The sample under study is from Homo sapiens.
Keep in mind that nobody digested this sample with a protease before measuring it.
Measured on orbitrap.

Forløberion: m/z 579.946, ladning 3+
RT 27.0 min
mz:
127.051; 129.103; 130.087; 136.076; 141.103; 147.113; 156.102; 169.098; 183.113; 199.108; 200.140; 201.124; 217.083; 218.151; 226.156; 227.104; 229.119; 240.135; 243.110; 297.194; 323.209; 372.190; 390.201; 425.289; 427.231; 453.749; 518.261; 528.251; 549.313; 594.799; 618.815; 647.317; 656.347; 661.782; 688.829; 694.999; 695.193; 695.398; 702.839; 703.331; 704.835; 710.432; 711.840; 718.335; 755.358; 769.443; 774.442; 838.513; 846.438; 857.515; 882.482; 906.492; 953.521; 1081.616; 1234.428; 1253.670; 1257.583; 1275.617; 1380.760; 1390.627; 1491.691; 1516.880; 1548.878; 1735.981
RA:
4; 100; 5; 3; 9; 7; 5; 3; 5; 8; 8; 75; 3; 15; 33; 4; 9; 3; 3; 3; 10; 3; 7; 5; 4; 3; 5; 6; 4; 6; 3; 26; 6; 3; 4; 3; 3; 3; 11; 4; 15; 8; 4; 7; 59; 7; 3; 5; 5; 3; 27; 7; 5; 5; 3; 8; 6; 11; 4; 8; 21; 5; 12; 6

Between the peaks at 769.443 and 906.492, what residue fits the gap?
The difference is 137.049, which corresponds to histidine (H), residue mass 137.059.

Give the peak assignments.
201.124: a2; 229.119: b2; 243.110: y2; 453.749: y7++; 518.261: y8++; 528.251: y4; 618.815: y10++; 647.317: y11++; 656.347: y5; 704.835: y12++; 755.358: y13++; 769.443: y6; 906.492: y7; 1275.617: y11-H2O; 1390.627: y12-H2O; 1491.691: y13-H2O

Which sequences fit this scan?
DITDGNSEHLKREHS 0.99